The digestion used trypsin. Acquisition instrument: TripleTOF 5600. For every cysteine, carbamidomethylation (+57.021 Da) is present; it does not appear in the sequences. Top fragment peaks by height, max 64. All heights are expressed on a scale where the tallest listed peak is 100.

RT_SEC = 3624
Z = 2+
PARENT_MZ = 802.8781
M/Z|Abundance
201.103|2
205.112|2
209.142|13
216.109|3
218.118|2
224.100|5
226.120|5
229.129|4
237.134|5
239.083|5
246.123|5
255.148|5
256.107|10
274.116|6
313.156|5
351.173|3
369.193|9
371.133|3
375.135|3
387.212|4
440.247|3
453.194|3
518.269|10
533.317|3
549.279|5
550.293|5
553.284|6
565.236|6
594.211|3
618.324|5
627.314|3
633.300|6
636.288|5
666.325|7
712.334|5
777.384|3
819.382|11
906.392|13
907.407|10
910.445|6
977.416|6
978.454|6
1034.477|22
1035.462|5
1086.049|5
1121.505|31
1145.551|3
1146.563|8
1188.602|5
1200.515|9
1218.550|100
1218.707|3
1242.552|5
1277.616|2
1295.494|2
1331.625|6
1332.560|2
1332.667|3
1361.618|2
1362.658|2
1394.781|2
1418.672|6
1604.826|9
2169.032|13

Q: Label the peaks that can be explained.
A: 518.27: y5+; 633.30: y6+ +D; 819.38: y7+ +W; 906.39: y8+ +S; 1034.48: y10+ +GA; 1121.51: y11+ +S; 1218.55: y12+ +P; 1331.63: y13+ +L; 666.33: y13++; 1418.67: y14+ +S; 274.12: b2+ +WS; 229.13: y2-NH3+; 1200.52: y12-H2O+; 256.11: b2-H2O+; 369.19: b3-H2O+; 553.28: b5-H2O+; 246.12: a2+

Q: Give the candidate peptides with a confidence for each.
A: WSLPSGASWDNSAAR
Assignment confidence: 99%
Not ruled out: none

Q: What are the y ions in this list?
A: y5, y6, y7, y8, y10, y11, y12, y13 and y14.

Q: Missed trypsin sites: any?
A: It has none.

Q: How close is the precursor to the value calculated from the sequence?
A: Taking 802.8762 as the calculated m/z, the error equals +2.3 ppm.